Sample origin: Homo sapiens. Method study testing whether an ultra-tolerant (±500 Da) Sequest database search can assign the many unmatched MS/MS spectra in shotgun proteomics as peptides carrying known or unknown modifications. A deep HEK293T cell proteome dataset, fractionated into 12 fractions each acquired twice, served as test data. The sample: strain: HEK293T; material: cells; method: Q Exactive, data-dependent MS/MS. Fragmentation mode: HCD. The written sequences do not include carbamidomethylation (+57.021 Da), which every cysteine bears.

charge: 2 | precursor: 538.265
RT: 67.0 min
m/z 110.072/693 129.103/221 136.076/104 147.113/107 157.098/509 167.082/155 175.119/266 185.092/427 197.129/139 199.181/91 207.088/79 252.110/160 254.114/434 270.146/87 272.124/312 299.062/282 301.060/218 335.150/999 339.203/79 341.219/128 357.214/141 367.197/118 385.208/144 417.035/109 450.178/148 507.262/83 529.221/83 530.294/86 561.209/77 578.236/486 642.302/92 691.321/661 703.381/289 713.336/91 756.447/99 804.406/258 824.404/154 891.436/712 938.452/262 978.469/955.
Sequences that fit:
- PSSLLQDCR (prob. 0.99)
Modified residues: only the fixed ones | Formula: C43H74N14O16S | Share of listed intensity explained: 65% | Taxon: Homo sapiens | Precursor neutral mass: 1074.515 Da
Peak labels: y1+ at 175.119; y2+ at 335.150; y3+ at 450.178; y4+ at 578.236; y5+ at 691.321; y6+ at 804.406; y7+ at 891.436; y8+ at 978.469; b2+ at 185.092; b3+ at 272.124; b4+ at 385.208; y4-NH3+ at 561.209; b2-H2O+ at 167.082; b3-H2O+ at 254.114; b4-H2O+ at 367.197; a2+ at 157.098; a4+ at 357.214